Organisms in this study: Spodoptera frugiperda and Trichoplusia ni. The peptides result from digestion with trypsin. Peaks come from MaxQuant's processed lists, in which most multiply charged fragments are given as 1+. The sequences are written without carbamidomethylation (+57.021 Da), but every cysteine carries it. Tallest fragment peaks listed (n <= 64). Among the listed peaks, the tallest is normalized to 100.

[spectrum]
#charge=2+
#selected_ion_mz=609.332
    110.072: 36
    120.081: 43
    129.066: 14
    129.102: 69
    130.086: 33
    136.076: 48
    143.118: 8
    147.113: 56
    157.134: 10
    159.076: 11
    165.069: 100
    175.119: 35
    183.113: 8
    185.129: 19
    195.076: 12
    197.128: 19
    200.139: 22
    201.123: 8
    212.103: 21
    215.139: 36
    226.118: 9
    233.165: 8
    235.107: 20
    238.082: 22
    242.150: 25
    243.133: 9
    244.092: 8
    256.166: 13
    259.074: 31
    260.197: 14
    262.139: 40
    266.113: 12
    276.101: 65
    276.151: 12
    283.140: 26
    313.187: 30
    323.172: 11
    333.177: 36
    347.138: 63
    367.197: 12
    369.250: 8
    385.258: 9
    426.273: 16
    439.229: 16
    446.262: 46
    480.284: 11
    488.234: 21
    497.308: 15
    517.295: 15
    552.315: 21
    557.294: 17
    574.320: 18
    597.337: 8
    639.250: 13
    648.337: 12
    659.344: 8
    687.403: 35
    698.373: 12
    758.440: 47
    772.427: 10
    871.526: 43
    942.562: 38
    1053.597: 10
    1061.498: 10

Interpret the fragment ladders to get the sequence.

The precursor, m/z 609.332 with charge state 2+, has neutral mass 1216.649 Da.

y ladder as read from the C-terminus, with water plus a proton (19.018) as the base:
y1 147.113: +128.095 = K
y2 262.139: +115.026 = D
y3 333.177: +71.038 = A
y4 446.262: +113.085 = L/I
y5 574.320: +128.058 = Q
y6 687.403: +113.083 = L/I
y7 758.440: +71.037 = A
y8 871.526: +113.086 = L/I
y9 942.562: +71.036 = A
Final y -> MH+: 275.09 = a mass that would fit M(+15.99) + Q

In the b series, reading runs from the N-terminus and begins at a proton (1.007):
b2 276.101: +275.094 = a mass that would fit M(+15.99) + Q
b3 347.138: +71.037 = A

These steps get as far as <275.094>ALALQLADK, leaving the gaps open. Mass does not tell L from I, so L stands for either.

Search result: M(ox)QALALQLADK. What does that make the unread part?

275.094 Da is M(ox)Q, whose residues add up to 275.094.
Whole peptide: calculated 1216.649 Da, measured 1216.649.

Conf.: very high, 99%
Marked peaks: 129.102 (y1-H2O), 130.086 (y1-NH3), 147.113 (y1), 212.103 (b2-CH4SO), 256.166 (internal ALA), 259.074 (b2-NH3), 262.139 (y2), 276.101 (b2), 283.140 (b3-CH4SO), 313.187 (internal QAL), 333.177 (y3), 347.138 (b3), 369.250 (internal ALAL), 426.273 (internal LALQ), 446.262 (y4), 557.294 (y5-NH3), 574.320 (y5), 687.403 (y6), 758.440 (y7), 871.526 (y8), 942.562 (y9), 1053.597 (y10-NH3)